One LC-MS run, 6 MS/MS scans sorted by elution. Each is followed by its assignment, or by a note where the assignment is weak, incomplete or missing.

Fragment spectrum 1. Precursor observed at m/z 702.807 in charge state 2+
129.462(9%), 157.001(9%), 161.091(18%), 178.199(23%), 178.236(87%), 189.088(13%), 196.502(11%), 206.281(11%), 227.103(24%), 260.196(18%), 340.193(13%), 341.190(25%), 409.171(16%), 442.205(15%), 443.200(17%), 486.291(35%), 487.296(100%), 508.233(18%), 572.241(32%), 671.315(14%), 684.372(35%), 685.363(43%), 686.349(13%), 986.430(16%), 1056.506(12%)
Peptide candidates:
- TSNDDSLVYM(+15.99)DK isolated at M+1 (90%)
Elemental formula: C57H90N14O25S
Bond coverage: 5 of 11
Peaks accounted for:
- y4, 572.24
- a2, 161.09
- y8, 986.43
- y3, 409.17
- y5, 671.32
- b2, 189.09

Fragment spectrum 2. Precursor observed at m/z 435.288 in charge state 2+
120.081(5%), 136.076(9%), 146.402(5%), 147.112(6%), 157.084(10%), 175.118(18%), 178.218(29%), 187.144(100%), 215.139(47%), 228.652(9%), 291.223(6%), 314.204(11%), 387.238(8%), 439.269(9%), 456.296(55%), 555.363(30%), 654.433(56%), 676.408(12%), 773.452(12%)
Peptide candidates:
- TLVVPIAR isolated at M+1 (98%)
Elemental formula: C40H73N11O10
Bond coverage: 4 of 7
Peaks accounted for:
- a2, 187.14
- y6, 654.43
- y4, 456.30
- b2, 215.14
- y5, 555.36
- y1, 175.12
- b3, 314.20
- y4++, 228.65
- y4-NH3, 439.27

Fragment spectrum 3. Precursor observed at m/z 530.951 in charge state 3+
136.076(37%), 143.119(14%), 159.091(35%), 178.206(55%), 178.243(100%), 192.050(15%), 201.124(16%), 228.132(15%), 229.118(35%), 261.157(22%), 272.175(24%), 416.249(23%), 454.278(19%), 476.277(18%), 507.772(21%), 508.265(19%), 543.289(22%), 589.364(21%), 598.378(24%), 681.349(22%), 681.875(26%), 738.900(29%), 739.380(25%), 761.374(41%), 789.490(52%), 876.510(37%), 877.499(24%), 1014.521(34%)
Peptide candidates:
- LDYIAHVQIFENK isolated at M+1 (65%)
Peaks accounted for:
- y6-NH3, 761.37
- immonium Y, 136.08
- b2, 229.12
- y8, 1014.52
- y9++, 543.29
- y2, 261.16
- y8++, 507.77
- a2, 201.12

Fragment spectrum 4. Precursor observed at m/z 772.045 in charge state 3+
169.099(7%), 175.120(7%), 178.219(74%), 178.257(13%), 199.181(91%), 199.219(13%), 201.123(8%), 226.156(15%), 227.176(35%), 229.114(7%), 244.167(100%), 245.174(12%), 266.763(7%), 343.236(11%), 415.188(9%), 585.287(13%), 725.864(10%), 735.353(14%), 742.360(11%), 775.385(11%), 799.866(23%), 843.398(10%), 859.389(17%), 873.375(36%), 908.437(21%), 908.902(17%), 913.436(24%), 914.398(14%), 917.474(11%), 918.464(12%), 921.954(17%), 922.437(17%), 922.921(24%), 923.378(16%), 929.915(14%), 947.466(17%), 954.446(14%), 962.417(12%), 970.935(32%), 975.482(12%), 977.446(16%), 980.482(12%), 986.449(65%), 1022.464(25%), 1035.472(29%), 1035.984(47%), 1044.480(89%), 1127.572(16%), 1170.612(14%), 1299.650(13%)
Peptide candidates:
- IIFDNLEASGVVATASSEEVPK plus a calcium ion in place of two protons (+37.947 Da), site not determined (40%)
Peaks accounted for:
- y2, 244.17
- a2, 199.18
- y20++, 1044.48
- b2, 227.18
- y19++, 970.94
- y20-H2O++, 1035.47
- y18++, 913.44
- y16++, 799.87
- y9, 947.47
- y2-H2O, 226.16
- y3, 343.24
- y7, 775.39

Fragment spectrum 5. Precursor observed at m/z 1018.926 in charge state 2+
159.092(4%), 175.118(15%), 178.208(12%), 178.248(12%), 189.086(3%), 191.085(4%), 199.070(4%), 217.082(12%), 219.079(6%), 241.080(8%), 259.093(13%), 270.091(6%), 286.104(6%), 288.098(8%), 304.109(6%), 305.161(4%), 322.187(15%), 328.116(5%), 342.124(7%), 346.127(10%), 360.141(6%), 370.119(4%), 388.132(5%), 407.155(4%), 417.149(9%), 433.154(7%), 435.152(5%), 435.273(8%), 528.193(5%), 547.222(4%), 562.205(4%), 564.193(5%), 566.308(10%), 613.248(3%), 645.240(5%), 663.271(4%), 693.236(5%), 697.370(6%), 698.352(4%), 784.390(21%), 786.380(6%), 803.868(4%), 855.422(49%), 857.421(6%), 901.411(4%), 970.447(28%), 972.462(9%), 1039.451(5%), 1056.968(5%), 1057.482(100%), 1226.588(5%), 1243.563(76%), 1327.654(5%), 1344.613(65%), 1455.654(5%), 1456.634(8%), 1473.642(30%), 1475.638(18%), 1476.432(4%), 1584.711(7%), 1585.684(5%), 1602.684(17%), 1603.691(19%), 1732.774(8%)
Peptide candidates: none found

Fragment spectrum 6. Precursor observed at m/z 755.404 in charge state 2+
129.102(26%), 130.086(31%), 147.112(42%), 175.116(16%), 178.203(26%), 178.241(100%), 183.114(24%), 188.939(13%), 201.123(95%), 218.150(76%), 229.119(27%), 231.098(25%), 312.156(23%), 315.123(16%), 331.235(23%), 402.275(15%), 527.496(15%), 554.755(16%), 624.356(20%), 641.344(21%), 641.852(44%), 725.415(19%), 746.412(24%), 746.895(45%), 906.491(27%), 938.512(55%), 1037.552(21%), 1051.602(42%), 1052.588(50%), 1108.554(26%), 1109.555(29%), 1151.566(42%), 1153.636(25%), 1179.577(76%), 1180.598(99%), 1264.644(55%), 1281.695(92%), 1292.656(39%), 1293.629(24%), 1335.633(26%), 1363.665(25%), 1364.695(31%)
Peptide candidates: no peptide assigned

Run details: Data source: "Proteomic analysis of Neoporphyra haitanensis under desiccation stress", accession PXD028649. The sample under study is from Pyropia haitanensis. The study asks how the intertidal red alga Neoporphyra haitanensis responds at the protein level to desiccation and rehydration cycling. Thalli were air-dried to set relative water contents and then rehydrated. These runs compare fully hydrated thalli with thalli dried to 5% relative water content, using label-free proteomics. Sample conditions: material: thalli; treatment: hydrated (control). Proteolysis was carried out with trypsin. Mass spectrometer: Orbitrap Fusion Lumos. Fragmentation method: HCD.